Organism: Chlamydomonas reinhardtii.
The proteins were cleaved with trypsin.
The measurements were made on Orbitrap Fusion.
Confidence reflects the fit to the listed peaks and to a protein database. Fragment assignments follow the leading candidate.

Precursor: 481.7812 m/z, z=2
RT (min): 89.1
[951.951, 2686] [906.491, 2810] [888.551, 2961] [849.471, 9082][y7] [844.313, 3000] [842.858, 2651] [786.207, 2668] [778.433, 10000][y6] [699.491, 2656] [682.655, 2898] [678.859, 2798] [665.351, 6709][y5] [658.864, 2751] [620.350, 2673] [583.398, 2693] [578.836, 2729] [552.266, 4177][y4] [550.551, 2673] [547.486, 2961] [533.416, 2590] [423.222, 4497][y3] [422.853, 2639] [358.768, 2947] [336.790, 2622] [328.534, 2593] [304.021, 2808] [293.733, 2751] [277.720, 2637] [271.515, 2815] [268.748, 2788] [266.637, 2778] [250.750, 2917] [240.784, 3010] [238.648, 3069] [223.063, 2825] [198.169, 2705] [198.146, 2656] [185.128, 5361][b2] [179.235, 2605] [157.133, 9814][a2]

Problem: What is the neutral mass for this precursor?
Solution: It is 961.548 Da, since (m/z − 1.00728) × 2 gives that value.

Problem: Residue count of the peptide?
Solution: Peptide length = 8 residues.

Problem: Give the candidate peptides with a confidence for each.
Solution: LALIEFEK [99%]

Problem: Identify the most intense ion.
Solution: It is y6 at m/z 778.433: the last 6 residues (LIEFEK), charge 1+.

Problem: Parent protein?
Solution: Uncharacterized protein (CHLRE_14g617100v5, A8HNT4), residues 44 to 51.

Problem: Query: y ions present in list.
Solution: y3, y4, y5, y6 and y7.